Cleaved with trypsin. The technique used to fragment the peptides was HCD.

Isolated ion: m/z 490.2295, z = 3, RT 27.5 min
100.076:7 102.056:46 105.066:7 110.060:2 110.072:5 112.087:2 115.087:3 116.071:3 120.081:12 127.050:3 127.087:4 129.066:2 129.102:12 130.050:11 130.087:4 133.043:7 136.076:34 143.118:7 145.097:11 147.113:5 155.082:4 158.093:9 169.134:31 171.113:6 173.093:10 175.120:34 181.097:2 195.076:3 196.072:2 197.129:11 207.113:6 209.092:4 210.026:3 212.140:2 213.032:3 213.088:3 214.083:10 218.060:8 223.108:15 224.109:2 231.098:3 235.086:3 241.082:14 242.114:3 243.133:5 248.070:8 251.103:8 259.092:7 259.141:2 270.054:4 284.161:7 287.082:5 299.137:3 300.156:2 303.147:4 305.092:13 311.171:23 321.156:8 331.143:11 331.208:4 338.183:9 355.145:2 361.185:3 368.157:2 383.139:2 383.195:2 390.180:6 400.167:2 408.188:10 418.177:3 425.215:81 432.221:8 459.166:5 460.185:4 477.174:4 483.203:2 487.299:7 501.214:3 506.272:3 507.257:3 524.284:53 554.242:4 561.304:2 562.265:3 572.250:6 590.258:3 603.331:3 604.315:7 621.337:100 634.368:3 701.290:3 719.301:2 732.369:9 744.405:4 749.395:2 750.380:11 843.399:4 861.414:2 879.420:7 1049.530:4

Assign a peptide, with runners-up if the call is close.
ATSC(+57.02)GLEEPVSYR
Match probability: 99%

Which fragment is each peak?
| m/z | ion |
|---|---|
| 102.056 | imm E |
| 112.087 | imm R-NH3 |
| 133.043 | imm C(cam) |
| 136.076 | imm Y |
| 143.118 | GL-CO internal |
| 145.097 | a2 |
| 155.082 | b2-H2O |
| 158.093 | y1-NH3 |
| 169.134 | PV-CO internal |
| 171.113 | GL internal |
| 173.093 | b2 |
| 175.120 | y1 |
| 197.129 | PV internal |
| 218.060 | C(+57.02)G internal |
| 223.108 | SY-CO internal |
| 224.109 | SY-CO internal isotope |
| 231.098 | EE-CO internal |
| 241.082 | EE-H2O internal |
| 242.114 | b3-H2O |
| 243.133 | LE internal |
| 248.070 | SC(+57.02) internal |
| 251.103 | SY internal |
| 259.092 | EE internal |
| 284.161 | PVS internal |
| 287.082 | SC(+57.02)G-H2O internal |
| 300.156 | GLE internal |
| 305.092 | SC(+57.02)G internal |
| 311.171 | y5^2+ |
| 321.156 | y2-NH3 |
| 331.143 | C(+57.02)GL internal |
| 338.183 | y2 |
| 408.188 | y3-NH3 |
| 418.177 | SC(+57.02)GL internal |
| 425.215 | y3 |
| 459.166 | b5-H2O |
| 460.185 | C(+57.02)GLE internal |
| 477.174 | b5 |
| 506.272 | y4-H2O |
| 507.257 | y4-NH3 |
| 524.284 | y4 |
| 562.265 | a6 |
| 572.250 | b6-H2O |
| 590.258 | b6 |
| 603.331 | y5-H2O |
| 604.315 | y5-NH3 |
| 621.337 | y5 |
| 701.290 | b7-H2O |
| 719.301 | b7 |
| 732.369 | y6-H2O |
| 750.380 | y6 |
| 861.414 | y7-H2O |
| 879.420 | y7 |
| 1049.530 | y9 |